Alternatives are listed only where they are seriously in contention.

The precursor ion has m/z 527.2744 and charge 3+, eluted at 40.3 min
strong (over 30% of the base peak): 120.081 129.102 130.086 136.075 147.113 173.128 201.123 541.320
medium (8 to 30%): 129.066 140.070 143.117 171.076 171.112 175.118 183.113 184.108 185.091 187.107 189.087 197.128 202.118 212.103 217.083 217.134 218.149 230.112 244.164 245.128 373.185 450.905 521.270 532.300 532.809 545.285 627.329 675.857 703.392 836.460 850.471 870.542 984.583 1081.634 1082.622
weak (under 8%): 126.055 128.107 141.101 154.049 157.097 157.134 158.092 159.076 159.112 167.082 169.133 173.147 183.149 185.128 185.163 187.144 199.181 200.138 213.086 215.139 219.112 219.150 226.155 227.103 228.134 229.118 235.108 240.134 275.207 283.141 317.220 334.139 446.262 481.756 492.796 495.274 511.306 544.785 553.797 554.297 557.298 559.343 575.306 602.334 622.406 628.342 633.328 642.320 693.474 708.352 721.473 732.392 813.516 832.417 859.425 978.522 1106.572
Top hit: QTPFQQFKEEVAK
Estimated probability: 0.99
Chemical formula: C72H110N18O22
Monoisotopic mass: 1578.8042 Da
Mass error: -1.8 ppm
Explained intensity: 42%
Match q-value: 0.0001
Ion assignments:
  147.113 y1+
  218.149 y2+
  317.220 y3+
  159.112 y3++
  446.262 y4+
  575.306 y5+
  703.392 y6+
  850.471 y7+
  978.522 y8+
  1106.572 y9+
  553.797 y9++
  627.329 y10++
  675.857 y11++
  450.905 y11+++
  230.112 b2+
  129.102 y1-H2O+
  130.086 y1-NH3+
  200.138 y2-H2O+
  201.123 y2-NH3+
  557.298 y5-H2O+
  544.785 y9-H2O++
  545.285 y9-NH3++
  212.103 b2-H2O+
  213.086 b2-NH3+
  859.425 b7-H2O+
  708.352 b12-H2O++
  202.118 a2+
  521.270 prec-H2O+++
  373.185 internal PFQ
  120.081 immonium F
  219.150 y2+ isotope
  554.297 y9++ isotope

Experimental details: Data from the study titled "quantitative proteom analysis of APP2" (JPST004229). The sample was obtained from Arabidopsis thaliana. Digested with trypsin. The instrument was Orbitrap Exploris 480, and the fragmentation method was HCD.